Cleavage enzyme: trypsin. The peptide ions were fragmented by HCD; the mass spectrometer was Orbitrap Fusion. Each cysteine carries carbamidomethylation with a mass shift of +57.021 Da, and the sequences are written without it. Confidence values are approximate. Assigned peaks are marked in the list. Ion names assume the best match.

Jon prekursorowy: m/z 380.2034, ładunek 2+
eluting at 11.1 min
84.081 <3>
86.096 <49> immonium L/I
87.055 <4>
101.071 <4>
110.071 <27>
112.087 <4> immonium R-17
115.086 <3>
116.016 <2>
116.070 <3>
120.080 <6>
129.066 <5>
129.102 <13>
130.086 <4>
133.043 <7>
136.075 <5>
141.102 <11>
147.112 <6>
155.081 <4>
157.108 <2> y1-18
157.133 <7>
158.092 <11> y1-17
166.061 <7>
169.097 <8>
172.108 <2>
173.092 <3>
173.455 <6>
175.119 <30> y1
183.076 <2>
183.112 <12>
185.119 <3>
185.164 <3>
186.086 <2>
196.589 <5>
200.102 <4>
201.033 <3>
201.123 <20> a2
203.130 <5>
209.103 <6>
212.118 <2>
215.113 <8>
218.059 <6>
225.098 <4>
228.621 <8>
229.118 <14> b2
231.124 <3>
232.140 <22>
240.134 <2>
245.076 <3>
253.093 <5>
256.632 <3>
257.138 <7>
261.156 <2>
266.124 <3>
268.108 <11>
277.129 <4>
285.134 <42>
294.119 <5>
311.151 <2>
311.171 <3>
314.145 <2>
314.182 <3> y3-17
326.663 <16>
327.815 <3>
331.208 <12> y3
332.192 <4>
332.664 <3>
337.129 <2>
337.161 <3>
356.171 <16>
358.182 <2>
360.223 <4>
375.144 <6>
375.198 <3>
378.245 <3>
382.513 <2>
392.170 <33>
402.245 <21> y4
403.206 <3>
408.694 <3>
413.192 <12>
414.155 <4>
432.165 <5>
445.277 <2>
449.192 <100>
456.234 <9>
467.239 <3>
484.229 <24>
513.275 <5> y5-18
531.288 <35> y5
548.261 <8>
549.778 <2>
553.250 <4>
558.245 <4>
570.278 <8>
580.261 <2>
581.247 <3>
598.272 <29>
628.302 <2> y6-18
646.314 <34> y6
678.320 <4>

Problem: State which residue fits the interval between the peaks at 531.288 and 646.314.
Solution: A gap of 115.026 fits aspartate (D), residue mass 115.027.

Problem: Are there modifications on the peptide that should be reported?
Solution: Negative.

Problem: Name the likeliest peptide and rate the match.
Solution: {"LDEAGVR": "fairly confident"}

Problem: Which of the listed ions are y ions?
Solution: y1, y3, y4, y5 and y6.

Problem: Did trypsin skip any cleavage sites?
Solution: It has none.